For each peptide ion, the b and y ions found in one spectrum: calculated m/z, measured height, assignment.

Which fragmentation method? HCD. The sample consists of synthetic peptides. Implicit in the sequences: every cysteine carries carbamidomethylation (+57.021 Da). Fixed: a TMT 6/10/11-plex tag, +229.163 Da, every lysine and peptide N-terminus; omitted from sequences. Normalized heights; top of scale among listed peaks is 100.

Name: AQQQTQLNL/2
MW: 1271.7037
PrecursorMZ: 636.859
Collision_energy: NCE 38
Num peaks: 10
132.10 6 y1
246.14 25 y2
301.21 29 b1
359.23 4 y3
429.27 79 b2
557.32 100 b3
685.38 90 b4
786.43 56 b5
914.49 77 b6
1027.57 14 b7

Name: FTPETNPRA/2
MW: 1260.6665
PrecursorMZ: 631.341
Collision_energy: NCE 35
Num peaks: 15
229.13 19 y4^2+
246.16 3 y2
343.21 50 y3
377.24 88 b1
392.70 3 y7^2+
457.25 10 y4
478.29 100 b2
558.30 74 y5
586.82 31 b8^2+
704.38 57 b4
784.39 83 y7
805.43 25 b5
885.44 42 y8
919.47 59 b6
1016.53 6 b7

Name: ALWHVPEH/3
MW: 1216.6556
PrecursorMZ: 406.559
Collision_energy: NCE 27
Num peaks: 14
156.08 88 y1
285.12 12 y2
301.21 17 b1
309.65 26 y5^2+
369.22 100 b4^2+
382.17 75 y3
414.29 50 b2
418.75 24 b5^2+
467.28 4 b6^2+
481.24 34 y4
531.80 16 b7^2+
600.37 44 b3
737.43 18 b4
836.50 5 b5

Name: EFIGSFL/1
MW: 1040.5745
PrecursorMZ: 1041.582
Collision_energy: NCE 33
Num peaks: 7
279.17 3 y2
359.21 88 b1
506.28 100 b2
619.37 44 b3
676.39 24 b4
763.42 22 b5
910.49 4 b6

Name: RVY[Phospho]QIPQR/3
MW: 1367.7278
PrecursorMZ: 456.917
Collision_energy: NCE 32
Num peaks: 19
175.12 53 y1
193.64 23 b1^2+
200.62 21 y3^2+
243.17 5 b2^2+
303.18 6 y2
364.69 19 b3^2+
386.27 2 b1
400.23 100 y3
428.72 88 b4^2+
485.26 71 b5^2+
513.31 13 y4
533.79 6 b6^2+
597.82 15 b7^2+
641.37 4 y5
728.37 4 b3
856.43 9 b4
884.40 3 y6
969.51 6 b5
983.47 3 y7

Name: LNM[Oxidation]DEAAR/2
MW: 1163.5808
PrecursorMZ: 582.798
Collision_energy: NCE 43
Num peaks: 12
175.12 96 y1
246.16 5 y2
317.19 46 y3
343.25 36 b1
446.24 100 y4
457.30 28 b2
561.26 15 y5
604.33 3 b3
719.36 8 b4
822.34 2 y7
848.40 6 b5
919.44 4 b6

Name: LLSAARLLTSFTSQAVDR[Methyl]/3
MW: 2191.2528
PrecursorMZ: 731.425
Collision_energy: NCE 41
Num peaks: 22
189.13 100 y1
304.16 5 y2
343.25 25 b1
403.23 3 y3
421.28 11 b6^2+
456.34 12 b2
474.27 9 y4
543.37 12 b3
602.33 3 y5
614.41 22 b4
628.40 7 b10^2+
685.44 12 b5
689.36 8 y6
701.93 6 b11^2+
752.46 4 b12^2+
790.41 13 y7
795.97 6 b13^2+
860.00 6 b14^2+
895.52 4 b15^2+
1024.51 10 y9
1125.55 10 y10
1351.72 4 y12

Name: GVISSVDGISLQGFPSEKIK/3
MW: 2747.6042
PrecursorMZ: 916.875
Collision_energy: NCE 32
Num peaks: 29
287.19 9 b1
376.28 32 y1
386.26 27 b2
423.81 18 y3^2+
489.36 9 y2
499.34 27 b3
580.38 100 y6^2+
586.38 14 b4
653.91 23 y7^2+
673.41 14 b5
682.42 32 y8^2+
746.45 14 y9^2+
772.48 18 b6
802.99 14 y10^2+
846.51 18 y11^2+
887.50 41 b7
931.56 32 y13^2+
944.53 32 b8
989.07 5 y14^2+
1057.61 23 b9
1062.69 5 y5
1125.64 5 y17^2+
1130.63 5 b18^2+
1144.64 14 b10
1159.75 59 y6
1257.73 5 b11
1306.81 5 y7
1363.83 14 y8
1385.78 5 b12

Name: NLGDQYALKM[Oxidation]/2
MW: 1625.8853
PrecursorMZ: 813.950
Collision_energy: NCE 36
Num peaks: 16
166.05 2 y1
344.21 88 b1
457.30 35 b2
514.32 14 b3
523.31 9 y2
629.35 100 b4
636.40 6 y3
707.43 5 y4
731.43 46 b9^2+
757.40 26 b5
870.50 2 y5
920.47 20 b6
991.50 25 b7
998.55 4 y6
1104.59 17 b8
1170.60 2 y8

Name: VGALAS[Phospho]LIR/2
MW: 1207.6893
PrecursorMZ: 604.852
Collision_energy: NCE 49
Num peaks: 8
175.12 100 y1
288.20 9 y2
329.24 30 b1
386.26 23 b2
401.29 5 y3
457.30 81 b3
570.38 56 b4
641.42 16 b5

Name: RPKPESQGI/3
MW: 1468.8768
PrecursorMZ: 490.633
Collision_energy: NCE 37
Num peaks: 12
132.10 81 y1
189.12 100 y2
193.64 45 b1^2+
317.18 7 y3
386.27 60 b1
420.79 50 b3^2+
533.84 71 b5^2+
577.36 90 b6^2+
630.31 21 y6
641.39 100 b7^2+
669.90 67 b8^2+
1084.62 14 y8

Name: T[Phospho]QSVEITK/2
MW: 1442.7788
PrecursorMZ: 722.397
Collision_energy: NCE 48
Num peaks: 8
376.28 99 y1
411.18 13 b1
477.32 100 y2
590.41 37 y3
719.45 24 y4
818.52 9 y5
905.55 8 y6
1033.61 3 y7